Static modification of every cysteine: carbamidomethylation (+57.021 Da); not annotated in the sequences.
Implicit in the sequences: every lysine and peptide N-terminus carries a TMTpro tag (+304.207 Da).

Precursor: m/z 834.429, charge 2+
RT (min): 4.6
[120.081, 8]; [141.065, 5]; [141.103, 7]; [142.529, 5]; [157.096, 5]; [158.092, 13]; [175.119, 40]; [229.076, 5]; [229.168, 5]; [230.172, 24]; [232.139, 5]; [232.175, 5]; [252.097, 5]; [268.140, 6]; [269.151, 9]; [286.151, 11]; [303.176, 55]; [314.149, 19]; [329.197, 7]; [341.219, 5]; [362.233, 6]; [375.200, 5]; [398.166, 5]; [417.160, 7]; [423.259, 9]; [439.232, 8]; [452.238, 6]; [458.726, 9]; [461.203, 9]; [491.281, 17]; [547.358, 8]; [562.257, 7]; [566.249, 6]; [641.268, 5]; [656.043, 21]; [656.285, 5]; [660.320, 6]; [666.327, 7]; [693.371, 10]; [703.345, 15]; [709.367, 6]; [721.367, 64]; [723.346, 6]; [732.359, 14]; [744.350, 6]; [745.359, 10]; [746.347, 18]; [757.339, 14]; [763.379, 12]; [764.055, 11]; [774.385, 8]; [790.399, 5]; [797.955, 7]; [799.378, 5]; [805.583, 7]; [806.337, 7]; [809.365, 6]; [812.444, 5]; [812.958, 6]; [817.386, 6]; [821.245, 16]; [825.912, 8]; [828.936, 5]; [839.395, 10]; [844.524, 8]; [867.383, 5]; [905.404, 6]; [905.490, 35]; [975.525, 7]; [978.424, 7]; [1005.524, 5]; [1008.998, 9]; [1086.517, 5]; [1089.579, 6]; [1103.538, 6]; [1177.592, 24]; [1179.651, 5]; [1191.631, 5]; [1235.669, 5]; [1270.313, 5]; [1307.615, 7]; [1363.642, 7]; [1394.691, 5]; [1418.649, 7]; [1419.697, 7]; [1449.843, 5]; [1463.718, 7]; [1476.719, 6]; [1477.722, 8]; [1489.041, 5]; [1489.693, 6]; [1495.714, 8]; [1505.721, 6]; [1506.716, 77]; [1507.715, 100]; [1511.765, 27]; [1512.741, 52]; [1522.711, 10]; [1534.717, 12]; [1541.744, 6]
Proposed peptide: GETELAPSFEQR - confident
Modifications: only the fixed ones; Intensity explained: 33%; Backbone bonds with an ion: 8 of 11; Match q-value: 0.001; From protein: Capping protein, Arp2/3 and myosin-I linker protein 2 (CARMIL2, Q6F5E8); Species: Homo sapiens
Peaks accounted for: [(120.081, "immonium F"), (158.092, "y1-NH3"), (175.119, "y1"), (286.151, "y2-NH3"), (303.176, "y2"), (362.233, "b1"), (461.203, "internal PSFE"), (491.281, "b2"), (562.257, "y4-NH3"), (666.327, "y5"), (693.371, "a4"), (703.345, "b4-H2O"), (721.367, "b4"), (745.359, "y6-H2O"), (746.347, "y6-NH3"), (763.379, "y6"), (817.386, "y7-NH3"), (825.912, "precursor-NH3++"), (905.490, "b6"), (1089.579, "b8"), (1177.592, "y10"), (1476.719, "b11-NH3"), (1477.722, "b11-NH3 M+1")]

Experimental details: Sampled organism(s): Homo sapiens. The sample: run type: fraction series; material: spinal cord tissue; extract: high-pH reversed-phase peptide fraction; fraction: 43. Protease: trypsin. Instrument: Orbitrap Astral (fragmentation by HCD).